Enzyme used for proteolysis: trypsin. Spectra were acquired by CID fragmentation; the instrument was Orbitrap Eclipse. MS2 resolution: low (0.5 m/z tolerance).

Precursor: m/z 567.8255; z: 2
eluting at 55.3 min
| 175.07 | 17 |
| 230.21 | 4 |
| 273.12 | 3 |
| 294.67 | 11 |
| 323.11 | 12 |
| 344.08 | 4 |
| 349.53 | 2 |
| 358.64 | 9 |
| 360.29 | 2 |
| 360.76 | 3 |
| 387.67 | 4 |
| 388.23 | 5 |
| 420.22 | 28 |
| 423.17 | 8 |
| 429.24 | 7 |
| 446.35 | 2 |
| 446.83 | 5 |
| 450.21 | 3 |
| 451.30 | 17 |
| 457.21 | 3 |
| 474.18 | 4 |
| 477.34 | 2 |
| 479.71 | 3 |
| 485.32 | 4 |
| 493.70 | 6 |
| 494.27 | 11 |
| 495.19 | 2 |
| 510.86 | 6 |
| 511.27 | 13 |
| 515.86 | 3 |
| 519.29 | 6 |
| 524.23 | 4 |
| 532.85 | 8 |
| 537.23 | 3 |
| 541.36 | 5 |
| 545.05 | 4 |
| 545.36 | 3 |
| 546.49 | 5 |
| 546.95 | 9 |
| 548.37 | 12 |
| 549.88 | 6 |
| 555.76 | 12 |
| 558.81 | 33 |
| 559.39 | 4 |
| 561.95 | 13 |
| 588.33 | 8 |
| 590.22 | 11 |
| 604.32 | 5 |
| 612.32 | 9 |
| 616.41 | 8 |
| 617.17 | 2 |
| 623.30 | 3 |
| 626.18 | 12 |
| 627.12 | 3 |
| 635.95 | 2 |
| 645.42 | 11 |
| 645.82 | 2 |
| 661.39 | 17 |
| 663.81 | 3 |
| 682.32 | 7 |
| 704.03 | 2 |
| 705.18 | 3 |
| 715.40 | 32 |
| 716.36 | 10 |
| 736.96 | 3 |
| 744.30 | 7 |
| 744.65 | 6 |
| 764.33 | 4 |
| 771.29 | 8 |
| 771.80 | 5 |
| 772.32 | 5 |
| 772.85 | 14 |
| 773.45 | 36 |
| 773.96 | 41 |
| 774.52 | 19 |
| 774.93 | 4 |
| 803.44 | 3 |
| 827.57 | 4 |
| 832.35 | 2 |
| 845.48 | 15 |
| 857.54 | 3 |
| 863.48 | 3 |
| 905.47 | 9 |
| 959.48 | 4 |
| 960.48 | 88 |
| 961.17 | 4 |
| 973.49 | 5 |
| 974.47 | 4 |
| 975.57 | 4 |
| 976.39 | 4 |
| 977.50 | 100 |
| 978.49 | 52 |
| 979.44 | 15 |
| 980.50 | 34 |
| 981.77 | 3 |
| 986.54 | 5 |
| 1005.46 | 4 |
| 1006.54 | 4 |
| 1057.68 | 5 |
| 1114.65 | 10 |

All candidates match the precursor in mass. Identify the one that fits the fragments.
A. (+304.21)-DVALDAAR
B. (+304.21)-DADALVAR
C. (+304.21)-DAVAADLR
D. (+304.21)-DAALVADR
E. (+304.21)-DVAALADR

E. Matching the b and y ions to the spectrum gives 10 for A, 6 for B, 11 for C, 11 for D and 15 for E.

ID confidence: 0.99
Annotation: 175.07 (y1), 358.64 (y7++), 420.22 (b1), 457.21 (y4-NH3), 474.18 (y4), 519.29 (b2), 545.36 (y5), 558.81 (parent-H2O++), 590.22 (b3), 616.41 (y6), 661.39 (b4), 715.40 (y7), 716.36 (y7 iso1), 827.57 (b6-H2O), 845.48 (b6), 960.48 (b7)